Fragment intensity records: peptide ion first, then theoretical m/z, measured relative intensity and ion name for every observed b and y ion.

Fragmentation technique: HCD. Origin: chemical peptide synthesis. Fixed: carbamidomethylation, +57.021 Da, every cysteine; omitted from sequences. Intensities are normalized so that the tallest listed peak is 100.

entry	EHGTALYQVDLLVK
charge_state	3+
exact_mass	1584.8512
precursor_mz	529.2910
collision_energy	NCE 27
Mass  Relative intensity  Ion
147.113  8  y1
246.181  10  y2
267.109  4  b2
305.153  2  b6 2+
324.130  1  b3
343.726  3  y6 2+
359.265  7  y3
386.685  10  b7 2+
407.755  4  y7 2+
425.178  2  b4
450.714  4  b8 2+
472.349  10  y4
489.287  8  y8 2+
496.215  27  b5
500.248  1  b9 2+
557.762  2  b10 2+
587.376  37  y5
609.299  100  b6
686.445  69  y6
772.362  25  b7
814.503  40  y7
900.421  13  b8
977.567  9  y8
1114.516  1  b10
1227.600  1  b11
1340.684  1  b12
END

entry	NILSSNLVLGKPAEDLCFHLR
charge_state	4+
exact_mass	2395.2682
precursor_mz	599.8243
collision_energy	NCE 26
Mass  Relative intensity  Ion
175.119  10  y1
228.134  85  b2
288.203  5  y2
341.218  19  b3
366.684  4  y5 2+
419.873  1  y10 3+
423.226  10  y6 2+
425.262  4  y3
428.250  3  b4
480.740  3  y7 2+
515.282  12  b5
519.273  5  y13 3+
552.296  7  y14 3+
572.330  13  y4
589.991  6  y15 3+
628.005  7  y16 3+
629.306  22  y10 2+
657.016  19  y17 3+
686.026  54  y18 3+
693.353  8  y11 2+
721.864  39  y12 2+
723.721  100  y19 3+
732.361  9  y5
742.409  4  b7
778.406  54  y13 2+
827.940  43  y14 2+
845.445  3  y6
884.482  8  y15 2+
941.504  6  y16 2+
985.020  9  y17 2+
1028.536  6  y18 2+
1257.604  8  y10
END

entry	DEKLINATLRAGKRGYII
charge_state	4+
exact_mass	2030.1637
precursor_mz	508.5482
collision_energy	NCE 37
Mass  Relative intensity  Ion
132.102  100  y1
245.077  25  b2
245.186  13  y2
373.172  19  b3
440.270  6  y12 3+
486.256  62  b4
573.859  20  y10 2+
599.340  20  b5
624.383  47  y11 2+
634.030  8  b17 3+
659.901  67  y12 2+
716.923  86  y13 2+
773.465  28  y14 2+
830.007  15  y15 2+
END

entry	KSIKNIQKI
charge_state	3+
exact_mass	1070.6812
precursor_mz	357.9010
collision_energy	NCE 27
Mass  Relative intensity  Ion
132.102  29  y1
216.134  5  b2
229.160  2  b4 2+
251.173  5  y4 2+
260.197  61  y2
286.182  2  b5 2+
308.195  1  y5 2+
329.218  22  b3
342.724  7  b6 2+
372.242  40  y6 2+
388.255  32  y3
406.753  7  b7 2+
428.784  16  y7 2+
457.313  17  b4
470.801  12  b8 2+
472.300  100  y8 2+
501.340  22  y4
571.356  4  b5
615.382  29  y5
743.477  45  y6
812.499  15  b7
END